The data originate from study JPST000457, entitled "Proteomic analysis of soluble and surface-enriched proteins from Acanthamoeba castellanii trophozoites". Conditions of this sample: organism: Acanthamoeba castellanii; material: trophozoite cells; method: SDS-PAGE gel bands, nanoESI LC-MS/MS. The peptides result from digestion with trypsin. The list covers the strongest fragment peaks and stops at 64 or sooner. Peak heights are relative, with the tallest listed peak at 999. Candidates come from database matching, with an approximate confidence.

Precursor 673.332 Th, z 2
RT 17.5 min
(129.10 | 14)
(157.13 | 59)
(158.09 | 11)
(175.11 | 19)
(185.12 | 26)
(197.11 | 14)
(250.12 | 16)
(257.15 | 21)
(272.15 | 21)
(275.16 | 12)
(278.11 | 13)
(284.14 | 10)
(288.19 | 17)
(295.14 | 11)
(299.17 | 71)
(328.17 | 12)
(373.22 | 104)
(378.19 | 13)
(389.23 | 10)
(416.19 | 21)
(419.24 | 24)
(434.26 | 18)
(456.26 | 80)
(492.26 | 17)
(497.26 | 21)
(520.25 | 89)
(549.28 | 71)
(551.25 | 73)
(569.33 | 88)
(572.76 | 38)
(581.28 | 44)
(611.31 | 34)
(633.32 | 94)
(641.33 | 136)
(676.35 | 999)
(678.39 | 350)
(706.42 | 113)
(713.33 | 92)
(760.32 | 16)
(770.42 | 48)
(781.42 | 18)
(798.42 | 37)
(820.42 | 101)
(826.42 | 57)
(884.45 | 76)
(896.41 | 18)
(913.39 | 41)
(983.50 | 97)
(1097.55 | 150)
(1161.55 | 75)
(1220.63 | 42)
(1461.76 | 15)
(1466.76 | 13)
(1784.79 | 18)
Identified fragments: 157.13 a2, 158.09 y1-NH3, 175.11 y1, 185.12 b2, 299.17 b3, 373.22 y3, 456.26 y4-CH4SO, 520.25 y4, 549.28 y9-CH4SO++, 569.33 y5-CH4SO, 572.76 y9-NH3++, 581.28 y9++, 633.32 y5, 641.33 precursor-CH4SO++, 713.33 b6, 770.42 y6, 798.42 a7, 826.42 b7, 884.45 y7, 983.50 y8-CH4SO, 1097.55 y9-CH4SO, 1161.55 y9
Interpretation: AINYNHLM[Oxidation]PTR
Confidence in the match: secure, 99%
Calculated mass: 1344.6609 Da
Share of listed intensity explained: 42%